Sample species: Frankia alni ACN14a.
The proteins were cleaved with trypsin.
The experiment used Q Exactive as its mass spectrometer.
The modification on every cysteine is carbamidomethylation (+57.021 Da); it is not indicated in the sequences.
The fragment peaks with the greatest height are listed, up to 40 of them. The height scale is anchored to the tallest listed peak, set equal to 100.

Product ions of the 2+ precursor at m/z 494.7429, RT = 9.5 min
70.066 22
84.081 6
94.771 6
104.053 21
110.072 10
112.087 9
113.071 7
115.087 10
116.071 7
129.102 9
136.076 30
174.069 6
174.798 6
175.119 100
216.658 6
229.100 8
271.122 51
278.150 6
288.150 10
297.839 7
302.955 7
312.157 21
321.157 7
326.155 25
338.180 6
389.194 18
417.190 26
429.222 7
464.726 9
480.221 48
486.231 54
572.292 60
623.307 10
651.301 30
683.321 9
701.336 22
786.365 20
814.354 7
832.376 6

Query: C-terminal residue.
Arginine (R)

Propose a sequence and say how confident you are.
MREPHYR
Assignment confidence: secure, 99%
Lower-ranked matches: none in contention

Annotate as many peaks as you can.
y1 (175.119); y2 (338.180); y4 (572.292); y5 (701.336); y6²⁺ (429.222); b2 (288.150); b3 (417.190); b5 (651.301); b5²⁺ (326.155); y2-NH3 (321.157); y5-H2O (683.321); b2-NH3 (271.122); a3 (389.194); a5 (623.307); parent-NH3²⁺ (486.231); immonium P (70.066); immonium M (104.053); immonium H (110.072); immonium R-NH3 (112.087); immonium Y (136.076)